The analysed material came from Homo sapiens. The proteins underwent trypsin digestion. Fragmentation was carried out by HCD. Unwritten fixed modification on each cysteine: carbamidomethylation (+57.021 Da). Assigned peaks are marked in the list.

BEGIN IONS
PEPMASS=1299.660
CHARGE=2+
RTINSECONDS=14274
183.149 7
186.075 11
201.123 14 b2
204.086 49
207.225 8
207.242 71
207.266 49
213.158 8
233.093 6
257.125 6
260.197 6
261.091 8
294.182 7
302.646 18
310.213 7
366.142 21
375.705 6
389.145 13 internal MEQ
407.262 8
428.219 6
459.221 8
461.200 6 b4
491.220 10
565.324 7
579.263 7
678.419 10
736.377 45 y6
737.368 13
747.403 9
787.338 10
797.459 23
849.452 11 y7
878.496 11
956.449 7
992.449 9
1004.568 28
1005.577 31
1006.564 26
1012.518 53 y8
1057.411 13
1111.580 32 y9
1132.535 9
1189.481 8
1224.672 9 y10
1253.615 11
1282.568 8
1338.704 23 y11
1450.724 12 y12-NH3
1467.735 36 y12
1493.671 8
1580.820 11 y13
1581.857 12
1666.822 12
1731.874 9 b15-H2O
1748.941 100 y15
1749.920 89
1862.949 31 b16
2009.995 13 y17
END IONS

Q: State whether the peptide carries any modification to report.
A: No modifications to list.

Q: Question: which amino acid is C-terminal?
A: R, arginine.

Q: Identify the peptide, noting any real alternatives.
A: SIMEQFNPALENLVYLGNNYLR
Confidence: 99%
Next best: none close

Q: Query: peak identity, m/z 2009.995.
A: Peak at m/z 2009.995, assigned y17: the last 17 residues (FNPALENLVYLGNNYLR), charge 1+.

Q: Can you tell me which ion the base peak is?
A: m/z 1748.941 represents y15, namely the last 15 residues (PALENLVYLGNNYLR), charge 1+.

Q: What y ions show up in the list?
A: y6, y7, y8, y9, y10, y11, y12, y13, y15 and y17.